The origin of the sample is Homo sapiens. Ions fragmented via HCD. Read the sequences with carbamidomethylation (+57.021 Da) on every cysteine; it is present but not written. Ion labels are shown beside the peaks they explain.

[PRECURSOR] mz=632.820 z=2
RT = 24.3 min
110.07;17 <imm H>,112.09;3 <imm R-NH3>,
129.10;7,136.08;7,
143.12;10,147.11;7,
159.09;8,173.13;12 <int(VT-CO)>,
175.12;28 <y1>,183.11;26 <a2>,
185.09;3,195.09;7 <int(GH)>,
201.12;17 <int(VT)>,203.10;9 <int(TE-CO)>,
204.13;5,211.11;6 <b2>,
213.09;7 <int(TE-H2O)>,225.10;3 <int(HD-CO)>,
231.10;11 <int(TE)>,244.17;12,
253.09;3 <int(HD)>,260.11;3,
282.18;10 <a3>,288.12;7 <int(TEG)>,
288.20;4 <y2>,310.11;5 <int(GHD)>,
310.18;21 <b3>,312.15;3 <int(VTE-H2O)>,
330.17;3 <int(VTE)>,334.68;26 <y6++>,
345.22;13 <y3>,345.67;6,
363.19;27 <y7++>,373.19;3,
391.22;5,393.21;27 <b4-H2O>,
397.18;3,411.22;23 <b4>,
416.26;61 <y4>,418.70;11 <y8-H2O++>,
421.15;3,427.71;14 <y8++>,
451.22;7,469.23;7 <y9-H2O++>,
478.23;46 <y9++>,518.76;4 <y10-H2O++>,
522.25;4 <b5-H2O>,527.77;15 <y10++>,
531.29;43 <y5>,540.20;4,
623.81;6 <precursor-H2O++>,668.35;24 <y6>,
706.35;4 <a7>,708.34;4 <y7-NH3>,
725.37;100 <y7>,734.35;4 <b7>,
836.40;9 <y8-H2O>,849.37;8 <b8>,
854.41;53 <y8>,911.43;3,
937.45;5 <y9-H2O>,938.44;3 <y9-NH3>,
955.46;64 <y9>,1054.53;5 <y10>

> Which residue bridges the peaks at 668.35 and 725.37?
The separation is 57.02, consistent with glycine (G) at residue mass 57.02.

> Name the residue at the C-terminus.
R, arginine.

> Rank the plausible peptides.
{"(pyro)-QVVTEGHDAGLR": "confident"}

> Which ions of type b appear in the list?
b2, b3, b4, b7 and b8.

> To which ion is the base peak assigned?
The ion y7 gives the peak at m/z 725.37; it corresponds to the last 7 residues (GHDAGLR), charge 1+.